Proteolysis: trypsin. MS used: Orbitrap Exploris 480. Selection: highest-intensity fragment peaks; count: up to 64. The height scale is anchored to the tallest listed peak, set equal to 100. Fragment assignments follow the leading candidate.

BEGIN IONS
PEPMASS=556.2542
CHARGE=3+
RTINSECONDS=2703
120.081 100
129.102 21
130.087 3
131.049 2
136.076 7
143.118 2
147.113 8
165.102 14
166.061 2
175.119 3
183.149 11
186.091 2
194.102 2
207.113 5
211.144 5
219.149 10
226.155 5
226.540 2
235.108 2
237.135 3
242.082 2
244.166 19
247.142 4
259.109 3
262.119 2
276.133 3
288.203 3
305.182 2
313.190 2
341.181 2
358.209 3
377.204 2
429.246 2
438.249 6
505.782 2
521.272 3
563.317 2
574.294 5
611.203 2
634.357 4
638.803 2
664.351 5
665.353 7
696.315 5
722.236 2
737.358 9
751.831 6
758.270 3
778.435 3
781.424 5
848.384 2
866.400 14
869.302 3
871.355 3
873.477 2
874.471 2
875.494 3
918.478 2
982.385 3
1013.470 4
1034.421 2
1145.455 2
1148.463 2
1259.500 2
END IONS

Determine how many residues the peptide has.
13 residues in total.

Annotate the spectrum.
imm(F): 120.081
y1-H2O: 129.102
y2: 244.166
y1: 147.113
imm(Y): 136.076
y11++: 696.315
y6: 781.424
y2-H2O: 226.155
y5: 634.357
y4: 521.272
y3: 358.209
y1-NH3: 130.087
b2: 276.133
b7-NH3: 869.302
b2-NH3: 259.109
y3-NH3: 341.181
y7: 918.478
y10++: 638.803

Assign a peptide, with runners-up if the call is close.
{"FQDNEDHFIYNPK": "99%"}

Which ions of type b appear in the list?
b2.

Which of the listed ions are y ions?
y1, y2, y3, y4, y5, y6, y7, y10 and y11.

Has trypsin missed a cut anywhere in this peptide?
No missed cleavages.